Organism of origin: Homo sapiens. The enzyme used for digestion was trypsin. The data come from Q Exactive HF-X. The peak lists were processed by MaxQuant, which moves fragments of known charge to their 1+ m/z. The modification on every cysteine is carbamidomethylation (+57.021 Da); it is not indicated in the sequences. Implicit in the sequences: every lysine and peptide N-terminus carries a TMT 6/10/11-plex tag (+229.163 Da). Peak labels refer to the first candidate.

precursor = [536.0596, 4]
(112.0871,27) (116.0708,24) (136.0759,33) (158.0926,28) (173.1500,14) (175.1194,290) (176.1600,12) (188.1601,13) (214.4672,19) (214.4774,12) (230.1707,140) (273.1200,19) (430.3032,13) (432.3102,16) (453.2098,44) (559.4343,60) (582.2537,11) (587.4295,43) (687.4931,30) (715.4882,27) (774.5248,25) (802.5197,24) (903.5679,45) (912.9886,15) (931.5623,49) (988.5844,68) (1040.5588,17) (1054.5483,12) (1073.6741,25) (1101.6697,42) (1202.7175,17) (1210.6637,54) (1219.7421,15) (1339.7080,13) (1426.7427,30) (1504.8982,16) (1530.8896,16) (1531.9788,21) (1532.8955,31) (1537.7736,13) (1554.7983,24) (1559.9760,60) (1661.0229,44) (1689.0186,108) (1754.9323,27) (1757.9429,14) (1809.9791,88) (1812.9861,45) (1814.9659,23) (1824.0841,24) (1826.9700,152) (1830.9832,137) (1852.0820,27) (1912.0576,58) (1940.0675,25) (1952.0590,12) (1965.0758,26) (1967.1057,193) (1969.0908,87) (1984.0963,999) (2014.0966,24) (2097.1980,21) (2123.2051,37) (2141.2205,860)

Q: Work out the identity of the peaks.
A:
175.1194	y1+
453.2098	y3+
582.2537	y4+
1040.5588	y6+
1210.6637	y8+
1339.7080	y9+
1426.7427	y10+
1554.7983	y11+
587.4295	b1+
715.4882	b2+
802.5197	b3+
931.5623	b4+
988.5844	b5+
1101.6697	b6+
1202.7175	b7+
1559.9760	b8+
1689.0186	b9+
1852.0820	b10+
1967.1057	b11+
158.0926	y1-NH3+
273.1200	y2-NH3+
1537.7736	y11-NH3+
559.4343	a1+
687.4931	a2+
774.5248	a3+
903.5679	a4+
1073.6741	a6+
1531.9788	a8+
1661.0229	a9+
1824.0841	a10+
2141.2205	precursor+
112.0871	imm(R-NH3)
136.0759	imm(Y)
230.1707	tag ion

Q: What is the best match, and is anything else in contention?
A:
- KQSEGLTKEYDR	firm, 99%

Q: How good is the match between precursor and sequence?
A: Calculation gives m/z 536.0597, hence an error of -0.2 ppm.

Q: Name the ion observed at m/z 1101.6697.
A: It is b6+ at m/z 1101.6697: the first 6 residues (KQSEGL), charge 1+.